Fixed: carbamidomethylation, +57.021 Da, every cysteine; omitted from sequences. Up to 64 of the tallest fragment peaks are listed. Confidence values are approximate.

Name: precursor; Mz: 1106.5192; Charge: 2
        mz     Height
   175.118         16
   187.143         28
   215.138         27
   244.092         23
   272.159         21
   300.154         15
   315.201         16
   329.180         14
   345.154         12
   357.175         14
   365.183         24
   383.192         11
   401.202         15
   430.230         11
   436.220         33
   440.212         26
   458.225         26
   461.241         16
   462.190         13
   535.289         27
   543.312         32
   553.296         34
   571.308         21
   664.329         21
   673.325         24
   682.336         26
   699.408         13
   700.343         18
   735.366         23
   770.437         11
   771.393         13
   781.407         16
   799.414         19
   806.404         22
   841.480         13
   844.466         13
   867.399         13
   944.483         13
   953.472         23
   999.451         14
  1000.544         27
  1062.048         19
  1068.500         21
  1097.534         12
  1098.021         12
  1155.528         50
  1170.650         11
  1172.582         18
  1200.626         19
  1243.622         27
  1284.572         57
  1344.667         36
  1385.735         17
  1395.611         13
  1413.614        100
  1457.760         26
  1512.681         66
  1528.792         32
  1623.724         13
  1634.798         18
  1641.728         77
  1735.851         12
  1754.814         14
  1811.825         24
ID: TLGEGIEVEESDFAAEVASMK 99%
PTMs: none | Calculated mass: 2211.0253 Da | Precursor error: -0.7 ppm | Intensity explained: 67% | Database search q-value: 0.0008 | Specificity: one end was not made by the enzyme
Peak identities: 365.183 = y3 | 436.220 = y4 | 535.289 = y5 | 664.329 = y6 | 735.366 = y7 | 806.404 = y8 | 953.472 = y9 | 1068.500 = y10 | 1155.528 = y11 | 1284.572 = y12 | 1413.614 = y13 | 1512.681 = y14 | 1641.728 = y15 | 1754.814 = y16 | 1811.825 = y17 | 999.451 = y19++ | 215.138 = b2 | 272.159 = b3 | 401.202 = b4 | 458.225 = b5 | 571.308 = b6 | 700.343 = b7 | 799.414 = b8 | 1395.611 = y13-H2O | 1623.724 = y15-H2O | 383.192 = b4-H2O | 440.212 = b5-H2O | 553.296 = b6-H2O | 682.336 = b7-H2O | 781.407 = b8-H2O | 187.143 = a2 | 430.230 = a5 | 543.312 = a6 | 244.092 = GEG internal | 300.154 = LGE internal | 357.175 = LGEG internal

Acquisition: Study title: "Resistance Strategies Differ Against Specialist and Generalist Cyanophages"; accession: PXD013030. Sample conditions: organism: Synechococcus; treatment: cyanophage infection. Peptides were produced with trypsin as the protease. MS2 spectra: HCD, acquired on Q Exactive.